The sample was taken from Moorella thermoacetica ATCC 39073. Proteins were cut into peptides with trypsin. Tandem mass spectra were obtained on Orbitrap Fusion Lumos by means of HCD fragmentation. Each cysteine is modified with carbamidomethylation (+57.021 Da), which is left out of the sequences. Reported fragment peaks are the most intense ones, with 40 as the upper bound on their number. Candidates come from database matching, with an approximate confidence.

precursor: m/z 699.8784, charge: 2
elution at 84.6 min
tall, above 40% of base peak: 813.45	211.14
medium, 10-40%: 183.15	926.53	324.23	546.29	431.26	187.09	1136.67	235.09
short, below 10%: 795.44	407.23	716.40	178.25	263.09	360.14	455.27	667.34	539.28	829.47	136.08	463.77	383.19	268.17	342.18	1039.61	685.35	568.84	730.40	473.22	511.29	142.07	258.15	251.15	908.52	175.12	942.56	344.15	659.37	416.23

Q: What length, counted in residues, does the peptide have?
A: It contains 13 residues.

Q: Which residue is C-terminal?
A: The residue is lysine (K).

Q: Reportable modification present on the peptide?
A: No modifications to list.

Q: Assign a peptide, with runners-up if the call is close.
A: MMPILPGLDGVQK (confidence 99%)

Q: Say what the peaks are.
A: 183.15 internal PI-CO; 211.14 internal PI; 235.09 a(2); 258.15 y(2)-NH3; 263.09 b(2); 268.17 internal LPG; 324.23 internal PIL; 342.18 internal MPI; 360.14 b(3); 383.19 internal PGLD; 407.23 y(8)^2; 431.26 y(4); 455.27 internal MPIL; 463.77 y(9)^2; 473.22 b(4); 539.28 internal PGLDGV; 546.29 y(5); 568.84 y(11)^2; 659.37 y(6); 716.40 y(7); 795.44 y(8)-H2O; 813.45 y(8); 908.52 y(9)-H2O; 926.53 y(9); 1039.61 y(10); 1136.67 y(11)

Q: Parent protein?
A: Tyrosine--tRNA ligase (tyrS, Q2RHS8), residues 229 to 241; it is shared, with other genes numbering 1.

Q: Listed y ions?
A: y4, y5, y6, y7, y8, y9, y10 and y11.

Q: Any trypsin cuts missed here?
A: Zero.